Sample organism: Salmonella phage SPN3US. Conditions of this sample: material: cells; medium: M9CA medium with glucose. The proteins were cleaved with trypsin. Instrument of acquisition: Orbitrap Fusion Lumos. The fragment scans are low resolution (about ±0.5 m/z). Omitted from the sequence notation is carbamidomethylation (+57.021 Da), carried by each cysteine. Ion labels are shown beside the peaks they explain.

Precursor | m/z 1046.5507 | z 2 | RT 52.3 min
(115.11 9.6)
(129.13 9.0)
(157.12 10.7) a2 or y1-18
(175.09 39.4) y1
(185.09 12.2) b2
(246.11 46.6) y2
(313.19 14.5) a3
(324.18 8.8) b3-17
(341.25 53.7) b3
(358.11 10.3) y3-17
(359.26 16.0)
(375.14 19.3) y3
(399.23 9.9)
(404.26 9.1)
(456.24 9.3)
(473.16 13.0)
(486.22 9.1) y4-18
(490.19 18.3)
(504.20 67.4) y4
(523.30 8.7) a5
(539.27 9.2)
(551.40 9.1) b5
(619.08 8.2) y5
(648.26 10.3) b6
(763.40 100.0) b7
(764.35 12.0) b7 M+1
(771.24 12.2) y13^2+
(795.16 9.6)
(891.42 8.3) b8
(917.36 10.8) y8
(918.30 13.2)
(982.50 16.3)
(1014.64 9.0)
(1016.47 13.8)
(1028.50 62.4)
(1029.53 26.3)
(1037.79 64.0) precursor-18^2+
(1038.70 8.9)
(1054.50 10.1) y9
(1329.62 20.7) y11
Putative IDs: {"ALRPLPDKFHGLQDQ(+0.98)EAR": "98%"}
Mods: deamidation on Q15
Calculated monoisotopic mass: 2091.0861 Da
Precursor mass error: +0.3 ppm
Explained intensity: 68%
Bonds covered: 13 of 17
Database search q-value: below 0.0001
Stretches of unproven order: A1-L2, P4-L5, G11-Q13